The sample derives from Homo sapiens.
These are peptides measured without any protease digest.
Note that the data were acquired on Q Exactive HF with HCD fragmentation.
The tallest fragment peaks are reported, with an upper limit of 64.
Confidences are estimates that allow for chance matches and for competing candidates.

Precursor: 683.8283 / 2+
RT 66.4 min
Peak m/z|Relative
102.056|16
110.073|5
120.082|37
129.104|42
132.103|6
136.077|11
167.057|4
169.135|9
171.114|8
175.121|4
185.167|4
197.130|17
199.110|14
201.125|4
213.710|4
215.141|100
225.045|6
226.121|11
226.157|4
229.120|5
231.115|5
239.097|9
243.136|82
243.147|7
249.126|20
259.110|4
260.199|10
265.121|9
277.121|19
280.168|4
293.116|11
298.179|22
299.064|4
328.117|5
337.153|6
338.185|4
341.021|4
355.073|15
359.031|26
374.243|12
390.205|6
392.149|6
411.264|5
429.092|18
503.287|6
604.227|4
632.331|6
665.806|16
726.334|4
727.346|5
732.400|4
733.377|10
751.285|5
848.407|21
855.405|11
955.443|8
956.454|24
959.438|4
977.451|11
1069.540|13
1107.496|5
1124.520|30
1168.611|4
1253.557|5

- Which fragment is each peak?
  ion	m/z
imm. E	102.06
imm. F	120.08
y1	132.10
a2	215.14
b2	243.14
int. NK	243.15
int. EF-CO	249.13
int. EF-H2O	259.11
y2	260.20
int. EF	277.12
y3	374.24
b3	390.21
int. FED	392.15
y4	503.29
y5	632.33
y6	733.38
y7	848.41
y8-H2O	959.44
y8	977.45
y9-NH3	1107.50
y9	1124.52
y10	1253.56

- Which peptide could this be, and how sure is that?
  * LEFEDTEENKL | confident, 99%

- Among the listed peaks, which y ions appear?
  y1, y2, y3, y4, y5, y6, y7, y8, y9 and y10.

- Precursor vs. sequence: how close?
  m/z (calc) = 683.8223; error = +8.8 ppm.